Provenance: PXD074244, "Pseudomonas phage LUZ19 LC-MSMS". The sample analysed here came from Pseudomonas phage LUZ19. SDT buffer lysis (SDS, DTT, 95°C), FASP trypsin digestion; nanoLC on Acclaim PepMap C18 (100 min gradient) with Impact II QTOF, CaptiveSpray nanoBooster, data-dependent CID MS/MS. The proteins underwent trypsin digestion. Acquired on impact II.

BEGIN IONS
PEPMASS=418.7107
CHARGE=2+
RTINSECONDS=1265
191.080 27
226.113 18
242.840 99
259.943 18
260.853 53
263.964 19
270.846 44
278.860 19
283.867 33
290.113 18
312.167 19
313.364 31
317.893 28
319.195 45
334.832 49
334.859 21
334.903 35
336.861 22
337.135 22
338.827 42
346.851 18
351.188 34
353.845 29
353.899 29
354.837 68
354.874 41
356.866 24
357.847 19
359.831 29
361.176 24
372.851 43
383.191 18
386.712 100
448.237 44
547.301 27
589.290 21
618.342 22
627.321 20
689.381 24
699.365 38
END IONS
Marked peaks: y3 (319.20), y4 (448.24), y5 (547.30), y6 (618.34), y7 (689.38), b3 (290.11), a2 (191.08), precursor-CH4SO^2 (386.71)
ID: M[+15.9949]AAVETAK
Estimated probability: 0.90
Mods: oxidation on M1
Molecular formula: C34H61N9O13S
Calculated mass: 835.4110 Da
Share of listed intensity explained: 23%
Cleavages seen: 5 of 7
Neutral mass: 835.407 Da
Peptide ends: one end was not made by the enzyme